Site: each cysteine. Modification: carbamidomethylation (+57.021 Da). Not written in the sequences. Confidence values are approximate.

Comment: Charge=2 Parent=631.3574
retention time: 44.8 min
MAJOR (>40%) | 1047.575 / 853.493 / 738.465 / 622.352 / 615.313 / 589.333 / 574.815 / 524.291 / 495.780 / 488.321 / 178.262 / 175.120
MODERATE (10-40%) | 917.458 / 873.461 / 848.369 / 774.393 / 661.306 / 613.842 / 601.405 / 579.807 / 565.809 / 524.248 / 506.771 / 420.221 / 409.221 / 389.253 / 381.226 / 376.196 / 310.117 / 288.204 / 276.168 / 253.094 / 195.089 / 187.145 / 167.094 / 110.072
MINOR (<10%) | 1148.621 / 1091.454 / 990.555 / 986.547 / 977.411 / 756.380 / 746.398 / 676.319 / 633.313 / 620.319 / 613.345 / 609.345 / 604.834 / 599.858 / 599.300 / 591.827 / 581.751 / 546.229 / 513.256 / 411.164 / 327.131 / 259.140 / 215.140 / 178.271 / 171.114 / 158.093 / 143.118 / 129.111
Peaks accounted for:
175.12  y1 +R
276.17  y2 +T
389.25  y3 +L
488.32  y4 +V
601.41  y5 +I
738.47  y6 +H
853.49  y7 +D
990.56  y8 +H
495.78  y8++
1047.58  y9 +G
524.29  y9++
1148.62  y10 +T
574.82  y10++
215.14  b2 +LT
409.22  b4 +GH
524.25  b5 +D
661.31  b6 +H
774.39  b7 +I
873.46  b8 +V
986.55  b9 +L
158.09  y1-NH3
259.14  y2-NH3
565.81  y10-H2O++
756.38  b7-H2O
187.15  a2
381.23  a4
633.31  a6
746.40  a7
622.35  p-H2O++
167.09  int. GH-CO
195.09  int. GH
253.09  int. HD
310.12  int. GHD
411.16  int. TGHD
110.07  immonium H
Match: LTGHDHIVLTR
ID confidence: very high
Formula: C55H92N18O16 | Precursor mass error: +5.1 ppm | Matched intensity: 69% | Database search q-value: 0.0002 | Protein match: Probable N-methylhydantoinase (ATP-hydrolyzing)/5-oxoprolinase protein (RHE_PE00300, Q2K0U1) | Species: Rhizobium etli | Order not fixed by the main ion series: none

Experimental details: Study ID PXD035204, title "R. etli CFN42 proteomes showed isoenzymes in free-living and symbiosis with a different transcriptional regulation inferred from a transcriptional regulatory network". In terms of species, the sample is from Rhizobium etli CFN 42. Conditions of this sample: strain: CFN42; material: bacteroids from root nodules; setting: symbiosis with Phaseolus vulgaris; time: 18 days post-inoculation. The digestion used trypsin. MS instrument: LTQ | fragmentation: HCD.